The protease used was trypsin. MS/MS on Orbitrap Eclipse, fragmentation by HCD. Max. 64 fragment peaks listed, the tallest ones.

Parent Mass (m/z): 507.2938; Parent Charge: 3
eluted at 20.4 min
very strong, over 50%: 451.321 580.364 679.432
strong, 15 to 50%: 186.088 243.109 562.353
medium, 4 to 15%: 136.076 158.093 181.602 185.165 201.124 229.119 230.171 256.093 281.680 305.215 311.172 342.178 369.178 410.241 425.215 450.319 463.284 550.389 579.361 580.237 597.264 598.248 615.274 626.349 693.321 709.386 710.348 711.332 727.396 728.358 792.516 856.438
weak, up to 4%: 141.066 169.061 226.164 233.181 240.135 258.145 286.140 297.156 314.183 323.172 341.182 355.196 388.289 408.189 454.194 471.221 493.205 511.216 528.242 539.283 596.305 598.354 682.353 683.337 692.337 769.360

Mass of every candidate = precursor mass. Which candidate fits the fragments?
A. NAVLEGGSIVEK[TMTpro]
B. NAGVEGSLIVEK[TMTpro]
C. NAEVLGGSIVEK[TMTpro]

It's B: NAGVEGSLIVEK[TMTpro].

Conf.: firm, 99%
Explained peaks:
451.32  y1 +K[TMTpro]
226.16  y1++
580.36  y2 +E
679.43  y3 +V
792.52  y4 +I
186.09  b2 +NA
243.11  b3 +G
342.18  b4 +V
471.22  b5 +E
528.24  b6 +G
615.27  b7 +S
728.36  b8 +L
562.35  y2-H2O
281.68  y2-H2O++
169.06  b2-NH3
454.19  b5-NH3
511.22  b6-NH3
597.26  b7-H2O
598.25  b7-NH3
710.35  b8-H2O
711.33  b8-NH3
158.09  a2
314.18  a4
201.12  int SL
229.12  int VE
240.14  int GSL-H2O
258.15  int GSL
286.14  int GVE
305.22  intact tag